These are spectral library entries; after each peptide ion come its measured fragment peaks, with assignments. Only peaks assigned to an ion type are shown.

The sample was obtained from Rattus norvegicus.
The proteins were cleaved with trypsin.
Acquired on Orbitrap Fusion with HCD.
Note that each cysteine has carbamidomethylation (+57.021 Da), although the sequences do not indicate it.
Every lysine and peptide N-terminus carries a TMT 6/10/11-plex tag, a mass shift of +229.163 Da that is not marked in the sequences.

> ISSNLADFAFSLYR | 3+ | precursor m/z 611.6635
<pre>
120.081|44 <imm(F)>
136.076|7 <imm(Y)>
158.092|4 <y(1)-NH3>
175.119|13 <y(1)>
191.118|4 <FA-CO internal>
207.113|1 <FS-CO internal>
217.097|2 <FS-H2O internal>
219.113|3 <FA internal>
230.170|11 <tag ion>
235.108|13 <FS internal>
249.160|3 <LY-CO internal>
263.103|3 <DF internal>
277.155|2 <LY internal>
288.134|4 <AFS-H2O internal>
300.155|2 <LAD internal>
306.145|4 <AFS internal>
315.260|6 <a(1)>
321.156|14 <y(2)-NH3>
334.140|5 <ADF internal>
338.182|6 <y(2)>
343.255|12 <b(1)>
412.276|2 <b(2)-H2O>
430.287|10 <b(2)>
434.240|3 <y(3)-NH3>
451.266|6 <y(3)>
489.324|3 <a(3)>
499.308|8 <b(3)-H2O>
517.319|17 <b(3)>
521.272|2 <y(4)-NH3>
538.299|19 <y(4)>
603.367|13 <a(4)>
613.352|7 <b(4)-H2O>
631.362|100 <b(4)>
667.357|2 <y(5)-H2O>
668.341|2 <y(5)-NH3>
685.367|35 <y(5)>
716.451|8 <a(5)>
744.446|20 <b(5)>
756.404|26 <y(6)>
798.457|1 <b(6)-NH3>
815.483|6 <b(6)>
903.472|18 <y(7)>
913.483|3 <b(7)-NH3>
930.509|38 <b(7)>
1000.489|2 <y(8)-H2O>
1018.499|23 <y(8)>
1089.536|9 <y(9)>
</pre>
Match confidence: near certain

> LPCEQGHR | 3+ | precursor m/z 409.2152
<pre>
156.593|3 <y(2)²⁺>
158.092|8 <y(1)-NH3>
167.093|4 <GH-CO internal>
175.119|32 <y(1)>
195.088|9 <GH internal>
230.096|2 <PC-CO internal>
230.170|46 <tag ion>
240.619|3 <y(4)-NH3²⁺>
258.091|2 <PC internal>
295.151|5 <y(2)-NH3>
312.178|5 <y(2)>
315.259|30 <a(1)>
323.146|3 <QGH internal>
343.254|100 <b(1)>
352.173|3 <y(3)-NH3>
369.199|17 <y(3)>
440.307|3 <b(2)>
479.247|2 <y(4)-H2O>
480.231|12 <y(4)-NH3>
497.258|10 <y(4)>
572.343|9 <a(3)>
600.338|9 <b(3)>
608.289|3 <y(5)-H2O>
626.300|5 <y(5)>
786.330|2 <y(6)>
</pre>
Match confidence: near certain

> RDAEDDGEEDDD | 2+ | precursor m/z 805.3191
<pre>
134.044|5 <y(1)>
159.076|5 <DA-CO internal>
187.071|5 <DA internal>
230.170|6 <tag ion>
231.061|14 <y(2)-H2O>
249.072|8 <y(2)>
316.113|4 <DAE internal>
342.093|5 <EDD-H2O internal>
360.104|4 <EDD internal>
386.271|9 <b(1)>
457.214|8 <b(6)-H2O²⁺>
466.220|100 <b(6)²⁺>
484.272|17 <b(2)-NH3>
494.730|13 <b(7)²⁺>
501.298|10 <b(2)>
555.309|20 <b(3)-NH3>
559.252|26 <b(8)²⁺>
614.772|4 <b(9)-H2O²⁺>
623.774|17 <b(9)²⁺>
672.279|4 <b(10)-H2O²⁺>
673.385|5 <a(4)>
681.287|18 <b(10)²⁺>
684.352|14 <b(4)-NH3>
701.377|7 <b(4)>
738.799|10 <b(11)²⁺>
796.316|4 <precursor-H2O²⁺>
799.378|13 <b(5)-NH3>
816.404|13 <b(5)>
914.405|15 <b(6)-NH3>
931.432|19 <b(6)>
971.427|12 <b(7)-NH3>
1089.500|14 <a(8)>
1117.494|9 <b(8)>
</pre>
Match confidence: near certain

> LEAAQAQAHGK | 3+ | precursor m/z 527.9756
<pre>
181.108|4 <AH-CO internal>
195.088|3 <HG internal>
200.103|7 <AQ internal>
209.103|6 <AH internal>
230.170|27 <tag ion>
271.140|2 <AAQ internal>
285.682|40 <y(3)²⁺>
315.259|4 <a(1)>
321.200|6 <y(4)²⁺>
343.254|9 <b(1)>
376.276|15 <y(1)>
376.717|4 <y(5)-NH3²⁺>
412.231|2 <y(6)-NH3²⁺>
433.297|100 <y(2)>
444.302|3 <a(2)>
472.297|25 <b(2)>
515.339|6 <a(3)>
522.300|3 <precursor-NH3³⁺>
543.334|61 <b(3)>
570.356|42 <y(3)>
586.377|7 <a(4)>
614.371|61 <b(4)>
641.394|23 <y(4)>
714.435|10 <a(5)>
742.430|53 <b(5)>
752.425|6 <y(5)-NH3>
769.453|4 <y(5)>
785.472|4 <a(6)>
813.467|27 <b(6)>
840.489|5 <y(6)>
913.530|4 <a(7)>
924.500|2 <b(7)-NH3>
941.525|16 <b(7)>
995.535|2 <b(8)-NH3>
1012.562|8 <b(8)>
</pre>
Match confidence: near certain